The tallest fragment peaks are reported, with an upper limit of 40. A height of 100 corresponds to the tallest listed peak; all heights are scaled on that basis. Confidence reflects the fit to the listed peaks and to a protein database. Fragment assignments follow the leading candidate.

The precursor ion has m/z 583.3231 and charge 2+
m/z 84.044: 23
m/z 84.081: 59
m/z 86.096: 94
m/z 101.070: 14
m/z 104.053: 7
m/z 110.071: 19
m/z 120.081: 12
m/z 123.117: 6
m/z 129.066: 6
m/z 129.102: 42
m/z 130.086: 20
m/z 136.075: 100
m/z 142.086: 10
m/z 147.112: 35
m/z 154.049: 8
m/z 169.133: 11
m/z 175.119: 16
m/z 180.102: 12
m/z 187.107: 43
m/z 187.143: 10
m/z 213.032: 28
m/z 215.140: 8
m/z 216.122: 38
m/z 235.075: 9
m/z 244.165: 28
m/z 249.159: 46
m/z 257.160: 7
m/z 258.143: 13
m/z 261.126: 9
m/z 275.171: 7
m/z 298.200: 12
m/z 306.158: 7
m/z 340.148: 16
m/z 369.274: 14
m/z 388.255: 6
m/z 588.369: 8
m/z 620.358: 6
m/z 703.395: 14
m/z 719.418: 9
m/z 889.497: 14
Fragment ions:
147.112 y1
275.171 y2
388.255 y3
588.369 y5
703.395 y6
889.497 y7
129.102 y1-H2O
130.086 y1-NH3
257.160 y2-H2O
258.143 y2-NH3
249.159 a2
187.143 int(TL-CO)
215.140 int(TL)
84.044 imm Q-NH3
84.081 imm K-NH3
86.096 imm L/I
101.070 imm Q
136.075 imm Y
Matches:
1. YLK(+58.01)DVTLQK [favoured, 75%]

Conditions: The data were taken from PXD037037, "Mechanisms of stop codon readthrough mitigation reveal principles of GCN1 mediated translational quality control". The study covers Caenorhabditis elegans and Homo sapiens. Proteins were subjected to digestion with trypsin. Data were collected with HCD fragmentation on Q Exactive HF.